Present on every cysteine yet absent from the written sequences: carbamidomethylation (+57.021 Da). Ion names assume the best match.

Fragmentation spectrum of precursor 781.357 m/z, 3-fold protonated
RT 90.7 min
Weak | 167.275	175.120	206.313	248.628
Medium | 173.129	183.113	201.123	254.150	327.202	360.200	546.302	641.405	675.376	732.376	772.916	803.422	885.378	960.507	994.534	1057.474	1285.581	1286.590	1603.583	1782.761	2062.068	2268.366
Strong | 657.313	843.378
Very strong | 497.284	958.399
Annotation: {"175.120": "y1 +R", "497.284": "y4 +PPQ", "657.313": "y5 +C", "843.378": "y7 +GE", "958.399": "y8 +D", "1057.474": "y9 +V", "201.123": "b2 +VT", "1285.581": "b11", "183.113": "b2-H2O", "254.150": "b3-H2O", "173.129": "a2", "1286.590": "b11+i"}
Peptide: VTAVDWHFEEAVDGECPPQR
Probability correct: 0.90
Other contenders: none
PTMs: only the fixed ones; Chemical formula: C102H148N28O34S; Monoisotopic mass: 2341.0433 Da; Intensity explained: 64%; Bond coverage: 7 of 19; Protein: Multifunctional protein CAD (Cad, B2RQC6); Observed mass: 2341.049 Da

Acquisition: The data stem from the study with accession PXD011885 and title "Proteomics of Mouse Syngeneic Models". The sample was taken from Mus musculus. Conditions of this sample: strain: EMT6; tumor type: breast cancer; extract: membrane-enriched fraction. Protein digestion was performed with trypsin. Instrument = Q Exactive; fragmentation = HCD.